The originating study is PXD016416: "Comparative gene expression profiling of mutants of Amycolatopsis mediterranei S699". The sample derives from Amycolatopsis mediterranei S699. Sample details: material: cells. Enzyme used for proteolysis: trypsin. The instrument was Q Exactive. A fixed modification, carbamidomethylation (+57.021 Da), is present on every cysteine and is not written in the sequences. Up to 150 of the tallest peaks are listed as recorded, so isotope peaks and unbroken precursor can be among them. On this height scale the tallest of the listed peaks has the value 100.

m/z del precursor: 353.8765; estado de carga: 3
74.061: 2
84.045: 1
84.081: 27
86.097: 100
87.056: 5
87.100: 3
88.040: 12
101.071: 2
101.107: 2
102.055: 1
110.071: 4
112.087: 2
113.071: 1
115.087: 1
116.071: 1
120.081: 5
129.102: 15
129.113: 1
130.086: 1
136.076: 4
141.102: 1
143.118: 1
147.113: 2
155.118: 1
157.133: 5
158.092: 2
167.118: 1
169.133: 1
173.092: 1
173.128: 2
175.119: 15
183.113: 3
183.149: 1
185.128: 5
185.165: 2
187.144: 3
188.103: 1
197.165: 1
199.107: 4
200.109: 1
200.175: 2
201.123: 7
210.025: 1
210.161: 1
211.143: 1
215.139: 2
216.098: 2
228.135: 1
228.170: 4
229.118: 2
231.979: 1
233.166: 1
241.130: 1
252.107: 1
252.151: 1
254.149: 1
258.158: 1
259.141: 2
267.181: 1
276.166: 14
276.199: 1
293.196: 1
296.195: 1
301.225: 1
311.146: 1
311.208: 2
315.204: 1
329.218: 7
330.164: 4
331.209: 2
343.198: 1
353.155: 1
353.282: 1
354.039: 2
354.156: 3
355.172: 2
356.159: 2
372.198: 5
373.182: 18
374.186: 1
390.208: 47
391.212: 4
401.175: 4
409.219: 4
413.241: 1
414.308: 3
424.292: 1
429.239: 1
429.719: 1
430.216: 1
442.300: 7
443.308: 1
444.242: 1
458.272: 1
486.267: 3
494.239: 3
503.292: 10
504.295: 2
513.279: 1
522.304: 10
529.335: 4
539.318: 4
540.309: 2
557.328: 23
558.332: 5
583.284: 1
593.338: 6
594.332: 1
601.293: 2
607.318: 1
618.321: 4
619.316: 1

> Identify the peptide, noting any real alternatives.
KVTLDINTR
Certainty: confident

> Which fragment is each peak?
74.061,T immonium
84.081,K-NH3 immonium
86.097,L/I immonium
87.056,N immonium
87.100,L/I immonium isotope
88.040,D immonium
101.107,a1+
112.087,R-NH3 immonium
129.113,R immonium
158.092,y1-NH3+
173.128,int. VT-CO
175.119,y1+
183.113,int. VT-H2O
187.144,int. TL-CO
188.103,int. NT-CO
200.175,a2+
201.123,int. VT
210.161,b2-H2O+
211.143,b2-NH3+
215.139,int. TL
216.098,int. NT
228.135,int. IN
228.170,b2+
229.118,int. LD
252.151,y4++
258.158,y2-H2O+
259.141,y2-NH3+
276.166,y2+
301.225,a3+
311.208,b3-H2O+
329.218,b3+
330.164,int. TLD
372.198,y3-H2O+
373.182,y3-NH3+
374.186,y3-NH3+ isotope
390.208,y3+
391.212,y3+ isotope
414.308,a4+
424.292,b4-H2O+
442.300,b4+
443.308,b4+ isotope
486.267,y4-NH3+
503.292,y4+
504.295,y4+ isotope
529.335,a5+
539.318,b5-H2O+
557.328,b5+
558.332,b5+ isotope
601.293,y5-NH3+
618.321,y5+

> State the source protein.
Large ribosomal subunit assembly factor BipA (bipA, A0A9R0P5I1), residues 620 to 628.

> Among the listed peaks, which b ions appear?
b2, b3, b4 and b5.

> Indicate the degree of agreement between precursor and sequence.
The deviation from the calculated m/z of 353.8767 is -0.7 ppm.